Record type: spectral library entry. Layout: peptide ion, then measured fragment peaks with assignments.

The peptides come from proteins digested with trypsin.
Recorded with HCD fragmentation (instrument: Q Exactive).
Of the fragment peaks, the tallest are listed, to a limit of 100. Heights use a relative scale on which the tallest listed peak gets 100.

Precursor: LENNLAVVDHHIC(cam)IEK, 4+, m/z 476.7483
120.081 45
129.103 100 y1-H2O
130.065 8
130.087 56 y1-NH3
131.118 8
132.082 8
136.076 99
143.118 31
147.113 83 y1
149.045 26
166.087 13
167.056 37
171.113 16
171.150 44
172.048 8
175.120 23
183.113 15
184.071 12
185.165 23
195.041 8
197.129 9
199.144 18
200.140 14
201.099 9
201.124 30
208.072 8
209.103 8
212.066 12
213.160 10
215.139 36 a2
218.150 13
220.219 8
221.084 24
225.043 56
225.099 11
226.044 11
226.082 9
227.022 8
228.135 9
229.093 28
239.095 76
240.095 15
240.134 17
242.150 8
243.134 47 b2
244.094 9
248.078 11
248.161 20
253.093 23
258.146 21 y2-H2O
269.149 8
274.122 10
275.126 18
276.155 30 y2
295.103 40
295.131 10
296.196 9
299.061 50
323.099 11
340.126 13
342.175 15 internal NNL
352.160 8 internal VDH
355.072 9
357.178 16 b3
369.124 32
370.686 13
389.243 11 y3
390.150 12 internal DHH
400.212 14 y6++
416.266 14
426.198 14
443.224 13 a4
454.195 17 b4-NH3
459.232 14
461.230 8
468.739 24 y7++
471.220 72 b4
511.164 8
522.262 10
526.255 10 y8++
539.278 8
549.271 29 y4
550.264 8
556.311 9 a5
561.695 11
567.278 14 b5-NH3
575.790 20 y9++
584.183 8
584.304 29 b5
592.692 10
602.304 11
625.322 25 y10++
660.839 15 y11++
662.354 28 y5
701.371 11
740.357 15
799.415 40 y6
836.425 8
936.473 11 y7
1051.519 12
Match confidence: 0.99

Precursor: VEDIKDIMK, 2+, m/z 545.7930
120.081 18
127.087 4
128.106 3
129.066 3
129.102 80 y1-H2O
130.077 3
130.086 41 y1-NH3
133.043 5
133.061 4
136.076 25
141.065 3
141.103 4
143.118 4
147.113 54 y1
153.065 4
156.101 3
157.132 3
158.094 3
159.091 4
169.133 5
171.113 3
171.149 3
173.128 23
175.120 6
183.113 10
187.144 5
197.128 5
199.071 3
199.180 7
201.123 100 a2
204.135 5
209.091 5
217.081 3 internal ED-CO
217.137 4
218.150 5
221.129 3
226.119 4
227.066 4 internal ED-H2O
228.135 3
229.118 38 b2
242.185 6 internal IK
244.128 9 internal KD
244.166 4
245.076 8 internal ED
254.113 3
278.153 21 y2
289.094 3
329.219 3
344.145 35 b3
345.214 7
357.213 15 internal DIK
358.163 4 internal EDI
374.224 13 y6++
375.170 3
375.219 3
385.208 6
390.181 4
391.235 19 y3
418.262 4
429.233 7
431.739 10 y7++
454.232 4
470.294 4 internal IKDI
472.240 19 internal DIKD
487.254 16 y8-H2O++
488.250 16 y4-H2O
496.258 10 y8++
506.264 27 y4
557.331 5 a5
573.274 3
583.274 10
585.326 13 b5
601.282 9
616.344 4 y5-H2O
617.359 4
629.334 4
634.359 33 y5
682.336 4 b6-H2O
696.358 3
697.348 3
700.344 13 b6
701.358 5
714.367 5
716.365 5
733.403 4
747.444 15 y6
777.392 10
795.384 3
811.397 4
813.427 7 b7
829.448 4
848.423 4
862.468 44 y7
864.458 4
890.475 6
891.496 3
952.440 3
973.502 7 y8-H2O
989.453 4
991.512 21 y8
Match confidence: 0.99

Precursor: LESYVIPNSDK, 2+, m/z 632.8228
120.081 44
129.102 14 y1-H2O
130.086 7 y1-NH3
133.042 4
136.075 51 imm. Y
143.118 11
147.113 10 y1
169.097 3
171.112 7
171.134 3
171.149 47
175.118 4
187.071 6
187.144 3
197.128 5
199.070 4
199.144 42
201.123 6
212.103 6
213.159 4
214.086 5
215.139 53 a2
223.107 21
225.159 3
229.118 4
235.143 2
243.133 33 b2
248.160 3
251.102 16
254.149 3
260.195 3
262.140 3 y2
263.138 3
270.181 32
272.160 6
283.143 30
286.138 9
295.112 3
299.134 4 internal PNS
311.139 7
312.155 9 b3-H2O
325.185 3 internal IPN
330.165 9 b3
332.161 3 internal SYV-H2O
341.254 4
343.196 3
349.172 9 y3
350.172 13 internal SYV
353.216 4
359.100 3
362.133 3 internal ESY-H2O
368.160 10
369.248 3
377.726 8
380.145 3 internal ESY
396.224 2
408.189 11
414.162 12 internal PNSD
424.219 6
426.253 19
428.286 16
432.170 4
446.190 3 y4-NH3
461.202 2
463.209 4 y4
475.217 3 b4-H2O
496.212 4
537.148 2
542.257 9 y5-H2O
543.242 7 y5-NH3
556.348 5
560.266 100 y5
592.305 5
624.264 14
657.391 6
673.351 23 y6
705.388 3
723.330 10
743.403 3
754.442 11
772.417 14 y7
784.297 14
794.371 15
851.503 33
895.422 40
897.397 7
935.481 5 y8
954.398 20
961.541 3
962.523 4
990.503 3
994.494 16
996.484 2
1021.515 2
1022.511 15 y9
1032.586 3
1048.506 3
1065.529 44
1067.549 7
1164.604 2
Match confidence: 0.99

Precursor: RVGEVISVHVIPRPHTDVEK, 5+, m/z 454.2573
120.081 26 b2-NH3++
127.086 4
129.102 25 y1-H2O
130.050 3
130.086 21 y1-NH3
141.102 9
145.097 9
147.113 22 y1
157.108 5
159.076 5
159.113 16
164.118 6
166.060 4
169.097 5
169.133 3
173.128 7
175.119 29
183.112 6
185.165 26
186.091 5
186.124 21
187.071 5
187.144 6
199.180 6
201.123 9
209.139 21
211.155 8
213.159 8
214.118 4
228.182 8 a2
231.112 19
237.136 28
240.134 5
249.123 17
254.160 4
256.176 9 b2
258.144 11 y2-H2O
259.107 4
265.120 4
276.156 6 y2
277.118 4
285.202 5 a3
306.155 10 internal SVH-H2O
313.198 24 b3
324.166 20 internal SVH
332.208 11
336.203 3 internal VHV
350.218 5 internal HVI
375.223 8 y3
386.207 4
397.218 5
400.229 4
403.229 15
409.255 4
414.245 29 a4
423.234 11 internal SVHV
425.212 5 b4-NH3
436.733 14
441.286 5
442.240 100 b4
445.251 5
465.242 6
476.596 23 y12+++
487.256 70
513.314 17 a5
522.823 6
523.313 7
527.280 5
536.317 7
538.630 9 y14+++
539.784 8 y9++
541.308 42 b5
543.798 32
546.297 4
571.283 4
573.344 25
576.659 7
591.305 5
596.326 10 y10++
615.307 13
617.835 4
627.866 4
641.338 3
645.863 15 y11++
680.327 6
684.367 4
693.368 4
704.343 9 internal PRPHTD
714.388 8 y12++
751.456 6
799.398 5
808.404 5
817.426 8
825.411 3 y7
916.499 9
932.459 8
1045.545 4
1078.560 10 y9
1144.604 4
1191.639 6 y10
Match confidence: 0.98

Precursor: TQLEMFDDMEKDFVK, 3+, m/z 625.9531
120.073 7
120.081 92 imm. F
129.065 8
129.102 48 y1-H2O
130.086 48 y1-NH3
132.080 9
136.076 25
140.071 8
147.113 56 y1
149.045 7
152.033 5
167.055 9
167.081 15
169.061 6
171.076 6
171.112 6
175.119 7
178.050 17
182.081 10
183.149 9
185.092 13
185.129 8
187.087 6
187.144 12
195.076 52
197.128 26 y3++
199.181 10
202.119 9 a2
209.098 6
212.103 16 b2-H2O
213.087 10 b2-NH3
213.160 7
215.139 53 internal LE-CO
219.079 9
219.150 6
220.449 6
221.084 18
225.043 18
225.124 5 internal LE-H2O
226.042 9
229.118 7
230.113 100 b2
230.132 9
233.095 22 internal EM-CO
235.108 9 internal FD-CO
237.123 6
239.095 27
242.150 7 internal QL
243.134 83 internal LE
246.182 18 y2
251.121 24
261.090 19 internal EM
263.102 19 internal FD
295.103 12
300.061 7
301.060 6
313.119 7
326.171 6 b3-NH3
342.203 11
343.199 16 b3
347.110 6
347.150 15
354.169 14
374.171 13 internal LEM
378.129 18 internal FDD
391.200 8 internal KDF
393.250 27 y3
399.222 8
413.240 21
430.816 6
490.267 10 y4-H2O
508.276 15 y4
509.173 10 internal MFDD
524.852 7
527.906 6
563.758 16 y9++
609.374 7
636.371 21 y5
637.288 14 y10++
637.383 7
674.335 11
702.809 7 y11++
734.270 8
765.420 15 y6
767.315 7
865.476 6
881.329 10
896.458 15 y7
965.421 6
980.406 10 b8
1011.483 21 y8
1125.414 6
1126.515 42 y9
1254.482 6
1256.519 9
1273.573 31 y10
1404.592 8 y11
1405.621 11
Match confidence: 0.99

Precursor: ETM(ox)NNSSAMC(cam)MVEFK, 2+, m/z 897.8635
129.102 56 y1-H2O
137.358 34
147.113 70 y1
153.629 36
170.541 32
234.390 32
247.109 31
294.182 74 y2
340.433 40
342.113 100
360.123 58 b3-H2O
405.213 86 y3-H2O
423.226 79 y3
470.480 43
522.293 47 y4
633.355 64
653.333 44 y5
654.327 47
758.323 41
811.777 36
813.356 58 y6
1015.428 44 y8
1096.554 51
1189.497 61 y10
Match confidence: 0.99